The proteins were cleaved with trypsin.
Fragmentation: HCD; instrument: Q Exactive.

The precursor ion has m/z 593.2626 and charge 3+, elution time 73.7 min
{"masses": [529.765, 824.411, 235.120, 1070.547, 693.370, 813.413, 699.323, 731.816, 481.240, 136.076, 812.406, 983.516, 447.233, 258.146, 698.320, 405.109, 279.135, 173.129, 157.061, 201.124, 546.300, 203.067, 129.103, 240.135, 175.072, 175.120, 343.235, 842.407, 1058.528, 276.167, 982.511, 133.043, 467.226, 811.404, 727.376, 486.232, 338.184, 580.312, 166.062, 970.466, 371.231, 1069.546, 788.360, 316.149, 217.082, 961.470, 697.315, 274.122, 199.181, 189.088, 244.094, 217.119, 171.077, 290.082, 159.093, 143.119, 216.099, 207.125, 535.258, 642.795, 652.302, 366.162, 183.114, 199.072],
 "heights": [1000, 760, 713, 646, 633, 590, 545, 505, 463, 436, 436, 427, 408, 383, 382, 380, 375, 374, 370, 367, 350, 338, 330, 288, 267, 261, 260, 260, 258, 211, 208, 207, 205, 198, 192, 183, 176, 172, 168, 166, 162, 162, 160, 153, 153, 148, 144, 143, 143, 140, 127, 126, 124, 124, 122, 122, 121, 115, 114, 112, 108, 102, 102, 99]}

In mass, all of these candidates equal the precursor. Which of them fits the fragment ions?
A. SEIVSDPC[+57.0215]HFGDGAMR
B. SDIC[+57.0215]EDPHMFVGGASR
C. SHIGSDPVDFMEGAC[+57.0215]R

B.

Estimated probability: 0.99
Fragment annotation:
| m/z | ion |
|---|---|
| 133.043 | imm C(cam) |
| 175.072 | a2+ |
| 175.120 | y1+ |
| 203.067 | b2+ |
| 216.099 | int GAS |
| 316.149 | b3+ |
| 338.184 | y7-H2O++ |
| 366.162 | int PHM |
| 405.109 | int C[+57.0215]ED |
| 447.233 | y5+ |
| 481.240 | y9++ |
| 529.765 | y10++ |
| 546.300 | y6+ |
| 642.795 | y12-H2O++ |
| 693.370 | y7+ |
| 731.816 | y13++ |
| 788.360 | y14++ |
| 824.411 | y8+ |
| 961.470 | y9+ |
| 1058.528 | y10+ |